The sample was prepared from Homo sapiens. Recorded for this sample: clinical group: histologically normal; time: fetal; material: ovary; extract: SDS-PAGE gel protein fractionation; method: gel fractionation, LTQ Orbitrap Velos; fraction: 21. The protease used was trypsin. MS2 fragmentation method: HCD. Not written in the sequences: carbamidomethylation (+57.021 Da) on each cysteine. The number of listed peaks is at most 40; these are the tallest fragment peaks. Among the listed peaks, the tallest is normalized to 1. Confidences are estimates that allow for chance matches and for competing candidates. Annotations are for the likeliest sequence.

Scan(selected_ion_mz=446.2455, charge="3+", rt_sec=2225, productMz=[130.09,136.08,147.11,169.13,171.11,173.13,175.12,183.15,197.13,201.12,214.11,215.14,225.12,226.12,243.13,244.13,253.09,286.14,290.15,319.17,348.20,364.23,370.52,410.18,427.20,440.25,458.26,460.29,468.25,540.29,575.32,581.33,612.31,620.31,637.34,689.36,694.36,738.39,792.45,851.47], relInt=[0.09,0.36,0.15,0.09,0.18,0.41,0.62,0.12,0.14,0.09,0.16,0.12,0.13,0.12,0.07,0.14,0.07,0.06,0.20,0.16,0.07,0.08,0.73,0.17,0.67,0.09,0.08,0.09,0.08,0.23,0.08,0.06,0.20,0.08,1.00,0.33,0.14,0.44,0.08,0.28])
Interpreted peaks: 175.12 = y1 | 214.11 = y3^2 | 215.14 = a2 | 225.12 = b2-H2O | 243.13 = b2 | 244.13 = internal DK | 253.09 = internal HD | 290.15 = y2 | 319.17 = y5^2 | 348.20 = internal PIH | 410.18 = y3-NH3 | 427.20 = y3 | 458.26 = internal TDKL | 468.25 = b4-H2O | 540.29 = y4 | 581.33 = b5-H2O | 620.31 = y5-NH3 | 637.34 = y5 | 738.39 = y6 | 851.47 = y7
Sequences that fit:
1) [Acetyl]-VTDKLTPIHDR: confident, 99%
Modified residues: acetylation on the N-terminus
Formula: C58H97N17O19
Monoisotopic mass: 1335.7147 Da
Share of listed intensity explained: 57%
Neutral mass: 1335.715 Da
Stretches of unproven order: V1-T2, D3-K4